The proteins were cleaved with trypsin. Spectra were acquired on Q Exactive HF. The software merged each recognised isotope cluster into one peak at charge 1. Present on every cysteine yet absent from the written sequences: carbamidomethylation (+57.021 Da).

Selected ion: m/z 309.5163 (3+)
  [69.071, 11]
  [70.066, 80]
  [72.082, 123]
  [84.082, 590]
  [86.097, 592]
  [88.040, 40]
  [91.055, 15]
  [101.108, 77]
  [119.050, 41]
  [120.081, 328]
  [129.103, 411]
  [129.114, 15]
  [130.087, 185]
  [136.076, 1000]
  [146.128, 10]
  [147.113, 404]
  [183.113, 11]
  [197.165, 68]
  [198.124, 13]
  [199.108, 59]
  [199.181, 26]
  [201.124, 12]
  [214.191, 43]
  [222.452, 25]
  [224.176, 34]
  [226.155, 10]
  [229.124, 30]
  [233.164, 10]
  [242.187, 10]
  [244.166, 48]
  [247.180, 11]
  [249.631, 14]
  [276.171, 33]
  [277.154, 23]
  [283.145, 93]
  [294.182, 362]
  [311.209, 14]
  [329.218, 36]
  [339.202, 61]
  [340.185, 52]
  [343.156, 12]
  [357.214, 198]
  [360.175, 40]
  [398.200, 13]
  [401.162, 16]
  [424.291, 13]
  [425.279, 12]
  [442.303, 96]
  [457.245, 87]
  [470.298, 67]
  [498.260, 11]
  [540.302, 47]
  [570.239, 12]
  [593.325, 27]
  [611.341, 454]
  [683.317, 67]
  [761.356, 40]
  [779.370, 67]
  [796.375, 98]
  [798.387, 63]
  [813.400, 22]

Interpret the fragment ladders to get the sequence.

At charge 3+, a precursor m/z of 309.5163 gives a neutral mass of 925.527 Da.

y ions, from the C-terminus, starting at water plus a proton (19.018):
y1 147.113: +128.095 = K
y2 294.182: +147.069 = F
y3 457.245: +163.063 = Y
Delta (MH+ - last y): 469.29 = an unassigned stretch

b series, N-terminal residue first, counted from a proton (1.007):
b2 242.187: +241.180 = tentatively K + L/I, order unknown
b3 357.214: +115.027 = D
b4 470.298: +113.084 = L/I
Delta (MH+ - H2O - last b): 438.23 = an unassigned stretch

So far the sequence reads {241.180}DLYFK, with masses in place of the unread parts. Leu and Ile weigh the same, so both are written L.

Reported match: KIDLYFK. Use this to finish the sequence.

- KI: calculated 241.179, observed 241.180
Total: 925.527 Da calculated, 925.527 Da from the precursor.

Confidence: 99%
Assignments: 84.082: imm K-NH3, 86.097: imm L/I, 88.040: imm D, 101.108: a1, 120.081: imm F, 129.103: y1-H2O, 130.087: y1-NH3, 136.076: imm Y, 147.113: y1, 214.191: a2, 224.176: b2-H2O, 229.124: y3²⁺, 242.187: b2, 276.171: y2-H2O, 277.154: y2-NH3, 294.182: y2, 329.218: a3, 339.202: b3-H2O, 340.185: b3-NH3, 357.214: b3, 442.303: a4, 457.245: y3, 470.298: b4